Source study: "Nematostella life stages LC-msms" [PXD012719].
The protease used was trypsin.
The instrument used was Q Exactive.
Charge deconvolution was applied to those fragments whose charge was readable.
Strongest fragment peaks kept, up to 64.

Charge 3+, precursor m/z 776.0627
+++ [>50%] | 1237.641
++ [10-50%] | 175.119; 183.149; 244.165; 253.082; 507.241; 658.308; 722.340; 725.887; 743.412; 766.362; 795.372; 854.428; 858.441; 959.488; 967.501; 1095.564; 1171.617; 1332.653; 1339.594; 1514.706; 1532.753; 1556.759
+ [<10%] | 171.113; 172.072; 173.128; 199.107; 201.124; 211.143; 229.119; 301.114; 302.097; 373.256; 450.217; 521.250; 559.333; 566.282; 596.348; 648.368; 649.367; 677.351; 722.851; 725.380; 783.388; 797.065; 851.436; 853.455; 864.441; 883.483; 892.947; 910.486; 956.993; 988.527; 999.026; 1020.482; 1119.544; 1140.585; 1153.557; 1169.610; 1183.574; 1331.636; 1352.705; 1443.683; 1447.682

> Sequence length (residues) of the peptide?
Residues: 21.

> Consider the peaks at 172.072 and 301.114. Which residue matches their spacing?
The gap comes to 129.042. The residue that fits is glutamate (E), residue mass 129.043.

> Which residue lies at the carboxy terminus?
Arginine [R].

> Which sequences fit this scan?
  NGELKDLLPYGFAIHHAGMSR - secure

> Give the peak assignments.
172.072: b2; 175.119: y1; 301.114: b3; 450.217: y4; 521.250: y5; 658.308: y6; 722.340: y13++; 795.372: y7; 883.483: b8; 892.947: y16++; 956.993: y17++; 967.501: b18++; 1183.574: y11; 1443.683: y13; 1556.759: y14